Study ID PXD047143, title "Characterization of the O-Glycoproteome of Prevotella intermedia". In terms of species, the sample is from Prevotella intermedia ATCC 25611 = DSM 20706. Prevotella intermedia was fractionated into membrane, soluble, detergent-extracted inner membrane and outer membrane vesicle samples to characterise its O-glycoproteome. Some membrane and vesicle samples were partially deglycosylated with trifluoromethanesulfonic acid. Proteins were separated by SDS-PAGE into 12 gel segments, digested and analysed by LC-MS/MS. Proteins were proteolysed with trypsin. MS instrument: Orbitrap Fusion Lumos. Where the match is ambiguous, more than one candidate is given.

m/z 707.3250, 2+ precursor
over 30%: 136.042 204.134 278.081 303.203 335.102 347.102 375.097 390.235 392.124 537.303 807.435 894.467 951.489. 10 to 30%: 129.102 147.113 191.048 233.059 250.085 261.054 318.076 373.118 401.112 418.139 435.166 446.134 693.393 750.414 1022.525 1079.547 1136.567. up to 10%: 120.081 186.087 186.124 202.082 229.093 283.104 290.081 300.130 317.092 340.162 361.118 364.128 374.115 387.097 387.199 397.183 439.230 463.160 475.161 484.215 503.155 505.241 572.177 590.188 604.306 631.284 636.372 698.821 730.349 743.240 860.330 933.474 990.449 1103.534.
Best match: M[Dioxidation]NGGAGSGGGVFSVGK
Chance of being right: 85%
Modifications: dioxidation on M1
Monoisotopic mass: 1412.6354 Da
Error: +0.0 ppm
Matched intensity: 79%
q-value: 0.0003
Protein match: ATP-dependent zinc metalloprotease FtsH (ftsH, A0A2G9IGA4)
Organism: Prevotella intermedia
Measured neutral mass: 1412.635 Da
Assignments: 120.081 immonium F, 129.102 y1-H2O, 136.042 a1, 147.113 y1, 186.087 int. GGA, 186.124 y2-H2O, 202.082 int. GSG, 204.134 y2, 229.093 int. NGG, 250.085 a2, 261.054 b2-NH3, 278.081 b2, 300.130 int. NGGA, 303.203 y3, 317.092 b3-H2O, 318.076 b3-NH3, 335.102 b3, 364.128 a4, 374.115 b4-H2O, 375.097 b4-NH3, 390.235 y4, 392.124 b4, 435.166 a5, 446.134 b5-NH3, 463.160 b5, 503.155 b6-NH3, 537.303 y5, 590.188 b7-NH3, 636.372 y6, 693.393 y7, 750.414 y8, 807.435 y9, 894.467 y10, 933.474 y11-H2O, 951.489 y11, 1022.525 y12, 1079.547 y13, 1136.567 y14